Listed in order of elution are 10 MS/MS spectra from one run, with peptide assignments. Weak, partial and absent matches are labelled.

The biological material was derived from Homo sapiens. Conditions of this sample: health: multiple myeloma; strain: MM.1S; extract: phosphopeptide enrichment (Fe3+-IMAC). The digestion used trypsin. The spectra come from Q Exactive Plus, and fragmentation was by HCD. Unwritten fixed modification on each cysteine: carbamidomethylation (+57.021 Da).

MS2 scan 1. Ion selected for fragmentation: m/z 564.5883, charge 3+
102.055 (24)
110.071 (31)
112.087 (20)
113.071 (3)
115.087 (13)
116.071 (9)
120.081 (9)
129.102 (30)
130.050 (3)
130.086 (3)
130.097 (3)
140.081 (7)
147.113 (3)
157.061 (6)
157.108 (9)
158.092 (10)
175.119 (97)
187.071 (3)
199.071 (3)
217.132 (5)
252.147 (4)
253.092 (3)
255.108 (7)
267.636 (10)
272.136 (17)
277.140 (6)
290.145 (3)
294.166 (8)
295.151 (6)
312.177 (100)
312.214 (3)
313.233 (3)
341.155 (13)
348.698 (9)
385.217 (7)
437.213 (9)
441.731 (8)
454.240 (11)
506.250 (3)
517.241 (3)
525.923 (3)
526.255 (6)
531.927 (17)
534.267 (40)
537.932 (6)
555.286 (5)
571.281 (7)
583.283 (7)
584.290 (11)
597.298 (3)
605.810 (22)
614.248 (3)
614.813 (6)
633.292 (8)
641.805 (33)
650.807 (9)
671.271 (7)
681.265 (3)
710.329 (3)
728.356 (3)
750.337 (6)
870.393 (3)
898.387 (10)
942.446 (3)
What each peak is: {"175.119": "y1 +R", "312.177": "y2 +H", "348.698": "y5^2+ +LRD", "441.731": "y7^2+ +GE", "506.250": "y8^2+ +E", "272.136": "b2 +RD", "681.265": "b5 +S[+79.9663]LE", "157.108": "y1-H2O", "158.092": "y1-NH3", "294.166": "y2-H2O", "295.151": "y2-NH3", "255.108": "b2-NH3", "341.155": "b3-H3PO4", "454.240": "b4-H3PO4", "583.283": "b5-H3PO4", "898.387": "b8-H3PO4", "584.290": "b10-H3PO4^2+", "641.805": "b11-H3PO4^2+", "710.329": "b12-H3PO4^2+", "531.927": "precursor-H3PO4^3+", "187.071": "internal EG", "253.092": "internal DH", "385.217": "internal LRD", "102.055": "E immonium", "110.071": "H immonium", "112.087": "R-NH3 immonium"}
Assignment: RDS[+79.9663]LEEGELRDHR
How sure: 0.99

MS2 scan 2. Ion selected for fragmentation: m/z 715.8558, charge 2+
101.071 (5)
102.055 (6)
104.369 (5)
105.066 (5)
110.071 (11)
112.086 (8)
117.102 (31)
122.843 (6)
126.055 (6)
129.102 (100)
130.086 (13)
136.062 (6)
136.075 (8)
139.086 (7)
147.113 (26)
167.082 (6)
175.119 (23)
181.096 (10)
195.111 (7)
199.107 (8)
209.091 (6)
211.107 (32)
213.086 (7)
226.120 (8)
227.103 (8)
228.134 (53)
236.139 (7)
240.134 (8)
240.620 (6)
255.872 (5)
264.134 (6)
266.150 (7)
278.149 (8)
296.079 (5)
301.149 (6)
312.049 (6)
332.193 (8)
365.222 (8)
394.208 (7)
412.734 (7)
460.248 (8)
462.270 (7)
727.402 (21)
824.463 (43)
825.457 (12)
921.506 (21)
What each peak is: {"147.113": "y1 +K", "332.193": "y3 +GQ", "460.248": "y4 +Q", "727.402": "y7 +PAV", "824.463": "y8 +P", "412.734": "y8^2+", "921.506": "y9 +P", "228.134": "b2 +VQ", "129.102": "y1-H2O", "130.086": "y1-NH3", "211.107": "b2-NH3", "266.150": "internal PPA", "462.270": "internal PPPAV", "101.071": "Q immonium"}
Assignment: VQTT[+79.9663]PPPAVQGQK
How sure: 0.70
Other possibilities: VQT[+79.9663]TPPPAVQGQK [0.30]
These differ only in where the modification sits.

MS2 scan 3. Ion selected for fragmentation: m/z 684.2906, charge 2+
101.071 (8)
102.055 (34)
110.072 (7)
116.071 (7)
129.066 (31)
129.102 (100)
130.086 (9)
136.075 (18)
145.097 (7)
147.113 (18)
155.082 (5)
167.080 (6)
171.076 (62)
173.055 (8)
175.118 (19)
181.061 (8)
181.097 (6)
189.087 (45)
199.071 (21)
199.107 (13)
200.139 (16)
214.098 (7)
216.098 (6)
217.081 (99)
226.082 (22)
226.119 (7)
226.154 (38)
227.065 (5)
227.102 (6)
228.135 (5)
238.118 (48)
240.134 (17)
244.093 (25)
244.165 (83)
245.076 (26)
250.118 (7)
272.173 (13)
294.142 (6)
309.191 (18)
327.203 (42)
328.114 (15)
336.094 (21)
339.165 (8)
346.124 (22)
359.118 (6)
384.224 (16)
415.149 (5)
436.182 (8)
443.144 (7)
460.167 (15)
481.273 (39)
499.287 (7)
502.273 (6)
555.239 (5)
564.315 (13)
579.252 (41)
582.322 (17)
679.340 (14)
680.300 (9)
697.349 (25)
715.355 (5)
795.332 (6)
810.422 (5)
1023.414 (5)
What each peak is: {"147.113": "y1 +K", "244.165": "y2 +P", "579.252": "y5 +PGT[+79.9663]", "680.300": "y6 +T", "795.332": "y7 +D", "217.081": "b2 +TD", "346.124": "b3 +E", "460.167": "b4 +N", "129.102": "y1-H2O", "130.086": "y1-NH3", "226.154": "y2-H2O", "327.203": "y3-H3PO4", "384.224": "y4-H3PO4", "481.273": "y5-H3PO4", "582.322": "y6-H3PO4", "697.349": "y7-H3PO4", "199.071": "b2-H2O", "328.114": "b3-H2O", "443.144": "b4-NH3", "555.239": "b5-H2O", "189.087": "a2", "155.082": "internal PG", "181.097": "internal TP-H2O", "199.107": "internal TP", "200.139": "internal NI-CO", "216.098": "internal EN-CO", "226.082": "internal EN-H2O", "227.065": "internal DE-H2O", "228.135": "internal NI", "244.093": "internal EN", "245.076": "internal DE", "336.094": "internal PGT[+79.9663]", "359.118": "internal DEN", "102.055": "E immonium"}
Assignment: TDENIDTPGT[+79.9663]PK
How sure: 0.99

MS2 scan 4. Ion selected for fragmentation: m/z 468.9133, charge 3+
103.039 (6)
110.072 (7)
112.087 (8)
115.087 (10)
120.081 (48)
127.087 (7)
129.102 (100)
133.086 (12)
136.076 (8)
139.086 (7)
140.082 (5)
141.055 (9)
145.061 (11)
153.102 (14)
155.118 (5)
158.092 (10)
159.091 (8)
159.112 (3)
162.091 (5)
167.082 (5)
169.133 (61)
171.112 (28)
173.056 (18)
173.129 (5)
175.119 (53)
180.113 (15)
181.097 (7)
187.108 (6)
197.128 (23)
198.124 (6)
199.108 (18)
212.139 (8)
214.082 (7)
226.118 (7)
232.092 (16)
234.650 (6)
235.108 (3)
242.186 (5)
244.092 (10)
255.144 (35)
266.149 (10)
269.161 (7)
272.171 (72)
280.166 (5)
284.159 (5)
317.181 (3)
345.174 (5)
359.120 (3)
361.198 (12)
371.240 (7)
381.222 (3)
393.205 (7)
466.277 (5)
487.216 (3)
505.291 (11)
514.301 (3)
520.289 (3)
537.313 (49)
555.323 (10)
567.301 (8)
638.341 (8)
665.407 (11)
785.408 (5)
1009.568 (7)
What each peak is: {"175.119": "y1 +R", "272.171": "y2 +P", "371.240": "y3 +V", "234.650": "y4^2+ +P", "199.108": "b2 +TP", "158.092": "y1-NH3", "255.144": "y2-NH3", "537.313": "y5-H3PO4", "269.161": "y5-H3PO4^2+", "665.407": "y6-H3PO4", "1009.568": "y10-H3PO4", "505.291": "y10-H3PO4^2+", "181.097": "b2-H2O", "280.166": "b3-H2O", "171.112": "a2", "214.082": "internal SGS-H2O", "232.092": "internal SGS", "266.149": "internal PVS-H2O", "284.159": "internal PVS", "345.174": "internal SGSL", "112.087": "R-NH3 immonium"}
Assignment: TPVSGSLKS[+79.9663]PVPR
How sure: 0.95

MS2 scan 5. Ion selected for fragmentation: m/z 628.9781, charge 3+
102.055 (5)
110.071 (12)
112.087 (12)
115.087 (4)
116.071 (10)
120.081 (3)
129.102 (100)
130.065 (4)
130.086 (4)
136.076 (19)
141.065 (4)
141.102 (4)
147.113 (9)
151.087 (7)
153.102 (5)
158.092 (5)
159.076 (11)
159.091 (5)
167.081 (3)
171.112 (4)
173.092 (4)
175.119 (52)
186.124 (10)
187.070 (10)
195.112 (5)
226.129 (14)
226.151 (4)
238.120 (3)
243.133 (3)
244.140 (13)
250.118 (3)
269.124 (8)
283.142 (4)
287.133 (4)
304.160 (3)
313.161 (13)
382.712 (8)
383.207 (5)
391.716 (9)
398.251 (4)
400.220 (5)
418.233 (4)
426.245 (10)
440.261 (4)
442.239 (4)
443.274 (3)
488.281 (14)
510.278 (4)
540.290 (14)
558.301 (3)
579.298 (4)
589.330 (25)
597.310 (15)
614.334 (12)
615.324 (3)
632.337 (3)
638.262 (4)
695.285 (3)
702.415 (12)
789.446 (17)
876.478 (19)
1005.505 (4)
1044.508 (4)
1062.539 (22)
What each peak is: {"175.119": "y1 +R", "304.160": "y2 +E", "488.281": "y4 +AL", "589.330": "y5 +T", "702.415": "y6 +L", "789.446": "y7 +S", "876.478": "y8 +S", "1062.539": "y10 +GE", "244.140": "b2 +RS", "638.262": "b5 +S[+79.9663]LN", "695.285": "b6 +G", "158.092": "y1-NH3", "287.133": "y2-NH3", "400.220": "y3-NH3", "615.324": "y12-H2O^2+", "226.129": "b2-H2O", "313.161": "b3-H3PO4", "426.245": "b4-H3PO4", "540.290": "b5-H3PO4", "597.310": "b6-H3PO4", "391.716": "b8-H3PO4^2+", "159.076": "internal GE-CO", "173.092": "internal TA", "186.124": "internal GK", "187.070": "internal GE", "243.133": "internal LE", "102.055": "E immonium", "112.087": "R-NH3 immonium"}
Assignment: RSS[+79.9663]LNGKGESSLTALER
How sure: 0.60
Other possibilities: RS[+79.9663]SLNGKGESSLTALER [0.35]
These differ only in where the modification sits.

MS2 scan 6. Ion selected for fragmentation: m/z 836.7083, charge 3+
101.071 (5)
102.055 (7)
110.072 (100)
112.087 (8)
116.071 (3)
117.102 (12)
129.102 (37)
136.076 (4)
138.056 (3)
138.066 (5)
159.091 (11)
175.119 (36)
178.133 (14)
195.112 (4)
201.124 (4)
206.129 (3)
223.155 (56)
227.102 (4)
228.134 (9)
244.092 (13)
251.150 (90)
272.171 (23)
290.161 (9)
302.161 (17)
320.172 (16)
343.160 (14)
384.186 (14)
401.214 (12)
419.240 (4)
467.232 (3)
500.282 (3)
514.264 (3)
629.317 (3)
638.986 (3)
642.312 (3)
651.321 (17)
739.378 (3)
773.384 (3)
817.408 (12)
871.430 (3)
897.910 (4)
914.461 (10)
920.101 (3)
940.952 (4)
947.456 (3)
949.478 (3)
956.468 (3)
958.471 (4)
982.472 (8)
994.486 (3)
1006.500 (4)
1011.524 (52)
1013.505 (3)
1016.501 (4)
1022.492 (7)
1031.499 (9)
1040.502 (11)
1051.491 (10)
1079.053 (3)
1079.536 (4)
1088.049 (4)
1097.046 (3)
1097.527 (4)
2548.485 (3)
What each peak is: {"175.119": "y1 +R", "401.214": "y3 +PE", "500.282": "y4 +V", "1011.524": "y9", "251.150": "b2 +HL", "384.186": "y3-NH3", "739.378": "y14-H3PO4^2+", "947.456": "y18-H3PO4^2+", "320.172": "b3-H3PO4", "419.240": "b4-H3PO4", "223.155": "a2", "195.112": "internal PP", "227.102": "internal PE", "514.264": "internal PPGYV", "101.071": "Q immonium", "102.055": "E immonium", "110.072": "H immonium", "112.087": "R-NH3 immonium", "136.076": "Y immonium"}
Assignment: HLS[+79.9663]VSSQNPGRSS[+79.9663]PPPGYVPER
How sure: 0.65
Other possibilities: HLS[+79.9663]VSSQNPGRS[+79.9663]SPPPGYVPER [0.15]
These differ only in where the modification sits.

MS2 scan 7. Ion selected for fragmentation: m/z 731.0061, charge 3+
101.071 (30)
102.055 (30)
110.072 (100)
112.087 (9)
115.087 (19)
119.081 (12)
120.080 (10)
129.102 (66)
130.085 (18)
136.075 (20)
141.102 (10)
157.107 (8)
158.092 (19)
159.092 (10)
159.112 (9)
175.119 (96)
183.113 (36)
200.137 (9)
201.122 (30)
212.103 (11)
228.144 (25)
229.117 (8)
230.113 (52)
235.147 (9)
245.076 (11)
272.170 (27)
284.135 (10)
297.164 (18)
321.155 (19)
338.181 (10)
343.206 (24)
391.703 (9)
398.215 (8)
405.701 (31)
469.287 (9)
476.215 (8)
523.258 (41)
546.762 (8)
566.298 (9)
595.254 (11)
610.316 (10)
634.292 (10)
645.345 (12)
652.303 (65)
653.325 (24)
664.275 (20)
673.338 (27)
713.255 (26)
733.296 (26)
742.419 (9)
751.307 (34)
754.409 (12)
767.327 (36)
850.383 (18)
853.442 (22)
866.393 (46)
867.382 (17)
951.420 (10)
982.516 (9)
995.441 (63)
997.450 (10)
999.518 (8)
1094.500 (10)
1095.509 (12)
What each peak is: {"175.119": "y1 +R", "338.181": "y2 +Y", "523.258": "y4 +NA", "652.303": "y5 +E", "767.327": "y6 +D", "866.393": "y7 +V", "995.441": "y8 +E", "1094.500": "y9 +V", "228.144": "b2 +RA", "595.254": "b5 +S[+79.9663]TV", "157.107": "y1-H2O", "158.092": "y1-NH3", "321.155": "y2-NH3", "634.292": "y5-H2O", "297.164": "b3-H3PO4", "398.215": "b4-H3PO4", "664.275": "b6-H2O", "751.307": "b7-H2O", "850.383": "b8-H2O", "951.420": "b9-H2O", "476.215": "b9-H2O^2+", "999.518": "b10-H3PO4", "183.113": "internal TV-H2O", "201.122": "internal TV", "212.103": "internal TQ-H2O", "229.117": "internal VE", "230.113": "internal TQ", "245.076": "internal DE", "101.071": "Q immonium", "102.055": "E immonium", "112.087": "R-NH3 immonium", "136.075": "Y immonium", "1095.509": "y9 iso1"}
Assignment: RAS[+79.9663]TVSSVTQVEVDENAYR
How sure: 0.90
Other possibilities: RAST[+79.9663]VSSVTQVEVDENAYR [0.05]
These differ only in where the modification sits.

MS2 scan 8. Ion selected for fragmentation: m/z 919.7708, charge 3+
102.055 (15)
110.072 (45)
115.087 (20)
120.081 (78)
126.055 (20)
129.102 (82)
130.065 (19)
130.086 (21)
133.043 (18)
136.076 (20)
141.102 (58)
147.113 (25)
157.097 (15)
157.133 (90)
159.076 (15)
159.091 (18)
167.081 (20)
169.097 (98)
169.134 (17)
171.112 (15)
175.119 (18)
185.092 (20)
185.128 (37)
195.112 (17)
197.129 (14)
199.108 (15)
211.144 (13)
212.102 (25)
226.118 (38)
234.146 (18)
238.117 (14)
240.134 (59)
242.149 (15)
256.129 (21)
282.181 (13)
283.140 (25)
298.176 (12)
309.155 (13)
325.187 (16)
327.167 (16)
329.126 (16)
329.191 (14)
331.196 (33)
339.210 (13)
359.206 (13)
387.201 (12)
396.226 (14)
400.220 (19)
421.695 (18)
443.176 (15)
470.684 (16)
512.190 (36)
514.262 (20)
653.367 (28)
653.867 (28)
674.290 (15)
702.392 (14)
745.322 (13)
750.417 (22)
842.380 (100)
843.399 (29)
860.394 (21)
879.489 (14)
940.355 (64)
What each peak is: {"147.113": "y1 +K", "234.146": "y2 +S", "331.196": "y3 +P", "940.355": "y8", "470.684": "y8^2+", "185.128": "b2 +AI", "242.149": "b3 +G", "129.102": "y1-H2O", "130.086": "y1-NH3", "157.097": "y3-H2O^2+", "400.220": "y4-H3PO4", "514.262": "y5-H3PO4", "674.290": "y6-H3PO4", "745.322": "y7-H3PO4", "842.380": "y8-H3PO4", "421.695": "y8-H3PO4^2+", "325.187": "b4-H2O", "396.226": "b5-H2O", "157.133": "a2", "238.117": "internal SPA-H2O", "240.134": "internal PAA", "256.129": "internal SPA", "282.181": "internal LPA", "327.167": "internal SPAA", "329.126": "internal PAC", "387.201": "internal PAAF", "120.081": "F immonium", "133.043": "C(cam) immonium"}
Assignment: AIGTACTLDKLSSPAAFLPACNS[+79.9663]PSK
How sure: 0.90

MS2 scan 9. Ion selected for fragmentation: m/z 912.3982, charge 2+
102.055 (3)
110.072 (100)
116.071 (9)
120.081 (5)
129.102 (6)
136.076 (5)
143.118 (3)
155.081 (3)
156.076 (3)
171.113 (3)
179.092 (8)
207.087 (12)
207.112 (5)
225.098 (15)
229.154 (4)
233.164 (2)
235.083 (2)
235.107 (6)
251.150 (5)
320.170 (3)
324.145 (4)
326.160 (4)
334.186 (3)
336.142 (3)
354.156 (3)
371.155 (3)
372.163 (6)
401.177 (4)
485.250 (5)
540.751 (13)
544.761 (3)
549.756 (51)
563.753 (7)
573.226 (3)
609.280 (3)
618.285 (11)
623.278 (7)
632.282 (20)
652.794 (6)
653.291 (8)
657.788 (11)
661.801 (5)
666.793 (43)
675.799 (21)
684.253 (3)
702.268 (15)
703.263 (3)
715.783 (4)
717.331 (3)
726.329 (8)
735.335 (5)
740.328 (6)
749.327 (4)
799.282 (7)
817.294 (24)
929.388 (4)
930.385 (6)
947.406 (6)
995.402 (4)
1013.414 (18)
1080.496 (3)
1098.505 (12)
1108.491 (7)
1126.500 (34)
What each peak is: {"116.071": "y1 +P", "229.154": "y2 +L", "401.177": "b3 +EDR", "702.268": "b6 +EGD", "817.294": "b7 +D", "930.385": "b8 +L", "684.253": "b6-H2O", "799.282": "b7-H2O", "1013.414": "b9-H3PO4", "1126.500": "b10-H3PO4", "563.753": "b10-H3PO4^2+", "632.282": "b11-H3PO4^2+", "675.799": "b12-H3PO4^2+", "715.783": "b12-H2O^2+", "749.327": "b13-H3PO4^2+", "102.055": "a1", "207.087": "internal HS-H2O", "207.112": "internal SF-CO", "225.098": "internal HS", "235.107": "internal SF", "251.150": "internal LH", "354.156": "internal HSF-H2O", "372.163": "internal HSF", "485.250": "internal LHSF", "110.072": "H immonium", "120.081": "F immonium"}
Assignment: EDREGDDLT[+79.9663]LHSFLP
How sure: 0.98

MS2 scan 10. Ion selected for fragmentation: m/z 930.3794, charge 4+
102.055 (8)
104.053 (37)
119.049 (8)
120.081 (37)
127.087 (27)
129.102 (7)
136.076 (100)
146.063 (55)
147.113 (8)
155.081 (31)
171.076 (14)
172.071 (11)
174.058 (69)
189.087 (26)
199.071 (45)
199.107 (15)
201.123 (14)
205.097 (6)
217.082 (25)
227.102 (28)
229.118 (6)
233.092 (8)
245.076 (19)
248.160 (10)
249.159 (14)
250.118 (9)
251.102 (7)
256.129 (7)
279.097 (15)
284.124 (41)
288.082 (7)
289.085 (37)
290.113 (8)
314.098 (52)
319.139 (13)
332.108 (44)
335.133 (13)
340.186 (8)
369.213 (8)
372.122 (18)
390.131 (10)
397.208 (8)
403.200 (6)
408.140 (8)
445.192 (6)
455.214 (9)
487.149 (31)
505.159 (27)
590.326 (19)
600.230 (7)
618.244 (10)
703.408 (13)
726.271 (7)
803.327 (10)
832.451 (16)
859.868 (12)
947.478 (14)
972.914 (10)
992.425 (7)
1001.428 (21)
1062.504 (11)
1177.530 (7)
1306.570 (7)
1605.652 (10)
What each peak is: {"147.113": "y1 +K", "248.160": "y2 +T", "590.326": "y5 +GRE", "703.408": "y6 +L", "832.451": "y7 +E", "947.478": "y8 +D", "1062.504": "y9 +D", "1177.530": "y10 +D", "1306.570": "y11 +E", "174.058": "b1 +[+42.0106]-M", "289.085": "b2 +D", "390.131": "b3 +T", "505.159": "b4 +D", "618.244": "b5 +L", "129.102": "y1-H2O", "1605.652": "y14-H3PO4", "803.327": "y14-H3PO4^2+", "859.868": "y15-H3PO4^2+", "972.914": "y17-H3PO4^2+", "1001.428": "y18-H3PO4^2+", "372.122": "b3-H2O", "487.149": "b4-H2O", "600.230": "b5-H2O", "146.063": "a1", "127.087": "internal GP-CO", "155.081": "internal GP", "172.071": "internal GN", "189.087": "internal DT-CO", "199.071": "internal DT-H2O", "199.107": "internal PE-CO", "201.123": "internal DL-CO", "205.097": "internal FG", "217.082": "internal DT", "227.102": "internal PE", "229.118": "internal DL", "245.076": "internal DE", "251.102": "internal YD-CO", "279.097": "internal YD", "284.124": "internal GPE", "314.098": "internal DTD-H2O", "319.139": "internal FGN", "332.108": "internal DTD", "335.133": "internal GNY", "340.186": "internal PEL", "397.208": "internal IGPE", "408.140": "internal YDE", "445.192": "internal DTDL", "455.214": "internal PELD", "102.055": "E immonium", "104.053": "M immonium", "120.081": "F immonium", "136.076": "Y immonium"}
Assignment: [+42.0106]-MDTDLYDEFGNYIGPELDS[+79.9663]DEDDDELGRETK
How sure: 0.99